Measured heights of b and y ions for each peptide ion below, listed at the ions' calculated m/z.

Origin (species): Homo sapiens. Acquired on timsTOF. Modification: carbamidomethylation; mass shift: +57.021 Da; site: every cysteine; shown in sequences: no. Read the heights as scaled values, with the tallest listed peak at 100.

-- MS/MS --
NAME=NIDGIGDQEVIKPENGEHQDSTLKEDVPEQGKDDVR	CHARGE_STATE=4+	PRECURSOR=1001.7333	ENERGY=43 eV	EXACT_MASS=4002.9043
|MZ|relative abundance|annotation|
|-----|-----|-----|
|513.267|73.8|b5+|
|571.794|100.0|y10++|
|689.358|73.8|y6+|
|690.362|59.5|b13++|
|942.416|64.3|b9+|
|946.459|64.3|y8+|
|1043.512|70.3|y9+|

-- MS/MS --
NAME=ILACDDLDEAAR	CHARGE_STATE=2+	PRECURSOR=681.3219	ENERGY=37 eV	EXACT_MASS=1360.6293
|MZ|relative abundance|annotation|
|-----|-----|-----|
|227.175|85.4|b2+|
|298.213|90.3|b3+|
|317.193|49.3|y3+|
|446.236|46.5|y4+|
|458.243|52.1|b4+|
|561.263|66.0|y5+|
|573.270|67.4|b5+|
|674.347|97.9|y6+|
|688.297|63.9|b6+|
|789.374|36.1|y7+|
|801.381|19.4|b7+|
|904.401|100.0|y8+|
|916.408|63.9|b8+|
|1064.431|34.0|y9+|
|1135.468|59.0|y10+|
|1248.552|40.3|y11+|

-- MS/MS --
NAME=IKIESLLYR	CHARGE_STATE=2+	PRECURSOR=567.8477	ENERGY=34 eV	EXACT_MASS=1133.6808
|MZ|relative abundance|annotation|
|-----|-----|-----|
|338.182|70.2|y2+|
|451.266|39.7|y3+|
|564.350|100.0|y4+|
|651.382|24.8|y5+|
|780.425|92.9|y6+|
|893.509|75.9|y7+|
|1021.604|37.6|y8+|

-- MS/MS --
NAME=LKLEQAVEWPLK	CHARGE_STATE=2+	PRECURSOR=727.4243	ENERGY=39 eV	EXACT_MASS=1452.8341
|MZ|relative abundance|annotation|
|-----|-----|-----|
|355.270|36.3|b3+|
|357.250|100.0|y3+|
|484.313|40.8|b4+|
|543.329|31.4|y4+|
|612.372|20.6|b5+|
|672.372|22.4|y5+|
|683.409|21.5|b6+|
|771.440|41.3|y6+|
|782.477|28.2|b7+|
|842.477|21.5|y7+|
|911.520|30.9|b8+|
|970.536|39.5|y8+|
|1097.599|10.3|b9+|
|1099.578|14.4|y9+|
|1212.662|32.3|y10+|

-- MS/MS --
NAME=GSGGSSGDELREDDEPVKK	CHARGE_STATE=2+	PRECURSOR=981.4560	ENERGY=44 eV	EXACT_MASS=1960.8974
|MZ|relative abundance|annotation|
|-----|-----|-----|
|275.208|100.0|y2+|
|600.372|72.9|y5+|
|605.216|83.8|b8+|
|715.398|67.6|y6+|
|830.425|70.3|y7+|

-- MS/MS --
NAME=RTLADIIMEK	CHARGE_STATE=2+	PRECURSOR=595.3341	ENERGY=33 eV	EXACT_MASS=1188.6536
|MZ|relative abundance|annotation|
|-----|-----|-----|
|276.155|80.5|y2+|
|407.196|7.8|y3+|
|520.280|36.7|y4+|
|557.304|68.0|b5+|
|633.364|50.0|y5+|
|670.388|64.1|b6+|
|748.391|42.2|y6+|
|783.472|100.0|b7+|
|914.513|35.9|b8+|
|1043.555|47.7|b9+|

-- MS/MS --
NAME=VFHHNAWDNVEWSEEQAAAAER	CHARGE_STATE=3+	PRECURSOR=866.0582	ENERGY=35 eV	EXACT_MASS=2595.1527
|MZ|relative abundance|annotation|
|-----|-----|-----|
|304.162|36.9|y2+|
|375.199|100.0|y3+|
|384.203|25.0|b3+|
|446.236|92.0|y4+|
|504.228|40.3|b8++|
|517.273|61.4|y5+|
|521.262|43.2|b4+|
|561.249|22.2|b9++|
|588.310|65.3|y6+|
|610.783|35.2|b10++|
|675.305|51.1|b11++|
|706.342|30.7|b6+|
|716.369|44.9|y7+|
|768.344|73.3|b12++|
|811.860|48.9|b13++|
|845.411|30.7|y8+|
|876.382|52.3|b14++|
|892.421|22.7|b7+|
|940.903|34.7|b15++|
|974.454|15.9|y9+|
|1004.932|46.6|b16++|
|1007.448|23.9|b8+|
|1061.486|61.9|y10+|
|1075.969|40.3|b18++|
|1111.488|26.1|b19++|
|1121.491|27.8|b9+|
|1220.560|25.6|b10+|
|1349.602|14.8|b11+|

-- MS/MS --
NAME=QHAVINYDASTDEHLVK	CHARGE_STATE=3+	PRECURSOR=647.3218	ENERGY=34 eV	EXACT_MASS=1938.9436
|MZ|relative abundance|annotation|
|-----|-----|-----|
|266.125|44.6|b2+|
|337.162|37.8|b3+|
|359.265|54.2|y3+|
|421.224|35.0|y7++|
|436.230|50.8|b4+|
|464.740|57.6|y8++|
|496.324|75.7|y4+|
|500.259|57.6|y9++|
|506.746|59.9|b9++|
|549.314|35.0|b5+|
|625.367|54.2|y5+|
|639.304|72.3|y11++|
|663.357|86.4|b6+|
|696.326|48.6|y12++|
|722.821|100.0|b13++|
|740.394|28.8|y6+|
|826.421|29.4|b7+|
|841.441|35.6|y7+|
|928.473|81.3|y8+|
|941.448|13.6|b8+|
|999.511|93.2|y9+|
|1012.485|32.2|b9+|
|1114.537|45.8|y10+|

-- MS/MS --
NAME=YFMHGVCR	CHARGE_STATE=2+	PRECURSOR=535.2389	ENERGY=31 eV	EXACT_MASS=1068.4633
|MZ|relative abundance|annotation|
|-----|-----|-----|
|311.139|22.1|b2+|
|335.150|38.7|y2+|
|434.218|4.4|y3+|
|491.239|77.4|y4+|
|579.238|37.7|b4+|
|628.298|78.4|y5+|
|759.339|100.0|y6+|
|906.407|15.7|y7+|

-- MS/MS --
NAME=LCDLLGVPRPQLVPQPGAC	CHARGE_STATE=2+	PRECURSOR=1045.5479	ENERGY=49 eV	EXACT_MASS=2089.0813
|MZ|relative abundance|annotation|
|-----|-----|-----|
|274.122|38.4|b2+|
|307.107|57.9|y3+|
|389.149|72.6|b3+|
|404.160|100.0|y4+|
|502.233|43.9|b4+|
|615.317|50.6|b5+|
|629.271|75.6|y6+|
|728.340|39.0|y7+|
|771.407|25.6|b7+|
|1319.689|42.1|y12+|
|1461.825|26.2|b13+|
|1686.936|16.5|b15+|

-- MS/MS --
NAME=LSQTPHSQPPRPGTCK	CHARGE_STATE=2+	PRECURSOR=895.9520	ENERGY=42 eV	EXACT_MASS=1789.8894
|MZ|relative abundance|annotation|
|-----|-----|-----|
|430.230|52.5|b4+|
|562.265|100.0|y5+|
|664.341|15.0|b6+|
|751.373|83.7|b7+|
|879.432|33.7|b8+|
|912.472|95.0|y8+|
|976.485|71.2|b9+|
|1040.531|70.0|y9+|
|1127.563|83.7|y10+|
|1229.639|86.2|b11+|
|1462.722|27.5|y13+|

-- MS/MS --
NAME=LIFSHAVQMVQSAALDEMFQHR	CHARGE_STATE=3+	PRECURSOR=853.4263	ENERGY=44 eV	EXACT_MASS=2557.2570
|MZ|relative abundance|annotation|
|-----|-----|-----|
|294.156|100.0|y4++|
|440.236|45.0|y3+|
|481.711|72.5|y7++|
|598.335|54.2|b5+|
|669.372|45.0|b6+|
|671.353|74.2|b12++|
|768.440|50.8|b7+|
|896.499|42.5|b8+|
|962.415|61.7|y7+|
|1027.539|39.2|b9+|
|1075.499|16.7|y8+|
|1126.608|45.0|b10+|
|1146.536|21.7|y9+|
|1304.605|37.5|y11+|